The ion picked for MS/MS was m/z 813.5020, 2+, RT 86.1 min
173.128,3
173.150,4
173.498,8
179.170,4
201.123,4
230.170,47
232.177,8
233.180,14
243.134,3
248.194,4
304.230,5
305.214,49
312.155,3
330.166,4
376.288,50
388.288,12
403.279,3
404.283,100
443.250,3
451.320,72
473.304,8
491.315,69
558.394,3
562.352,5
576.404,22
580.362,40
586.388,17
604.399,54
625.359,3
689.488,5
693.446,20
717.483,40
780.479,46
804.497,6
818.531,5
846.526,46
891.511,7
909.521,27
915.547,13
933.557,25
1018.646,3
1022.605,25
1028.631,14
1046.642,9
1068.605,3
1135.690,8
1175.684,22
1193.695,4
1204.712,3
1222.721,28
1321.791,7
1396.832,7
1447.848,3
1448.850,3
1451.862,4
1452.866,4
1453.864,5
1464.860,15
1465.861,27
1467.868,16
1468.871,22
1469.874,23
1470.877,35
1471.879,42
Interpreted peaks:
* 451.320 = y1 +K[+304.2071]
* 580.362 = y2 +E
* 693.446 = y3 +L
* 780.479 = y4 +S
* 909.521 = y5 +E
* 1022.605 = y6 +L
* 1135.690 = y7 +I
* 1222.721 = y8 +S
* 404.283 = b1 +[+304.2071]-V
* 491.315 = b2 +S
* 604.399 = b3 +I
* 717.483 = b4 +L
* 846.526 = b5 +E
* 933.557 = b6 +S
* 1046.642 = b7 +L
* 1175.684 = b8 +E
* 562.352 = y2-H2O
* 891.511 = y5-H2O
* 1204.712 = y8-H2O
* 473.304 = b2-H2O
* 586.388 = b3-H2O
* 915.547 = b6-H2O
* 1028.631 = b7-H2O
* 376.288 = a1
* 576.404 = a3
* 689.488 = a4
* 818.531 = a5
* 1018.646 = a7
* 804.497 = prec-H2O++
* 173.128 = internal SI-CO
* 201.123 = internal SI
* 243.134 = internal LE
* 312.155 = internal LES-H2O
* 330.166 = internal LES
* 443.250 = internal SILE
* 305.214 = tag ion
Suggested sequence: [+304.2071]-VSILESLEK[+304.2071]
Posterior probability: 99%
Next best: none close
Modifications: a TMTpro tag on the N-terminus and a TMTpro tag on K9
Chemical formula: C61[13C]14H130N12[15N]4O22
Monoisotopic mass: 1624.9897 Da
Precursor error: -0.1 ppm
From protein: cAMP-dependent protein kinase type I-beta regulatory subunit (Prkar1b, P81377)
Order not fixed by the main ion series: none

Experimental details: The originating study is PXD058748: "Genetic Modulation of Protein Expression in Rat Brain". This one is from Rattus norvegicus. Brain proteomes of two parental rat strains and 29 HXB/BXH recombinant inbred strains were profiled by TMT-based proteomics to map genetic regulation of protein expression. Runs are fractions of pooled TMT-labelled samples, so individual strains are mixed within each run. Sample conditions: material: whole brain. The digestion used trypsin. Run on Orbitrap Fusion, fragmented with HCD.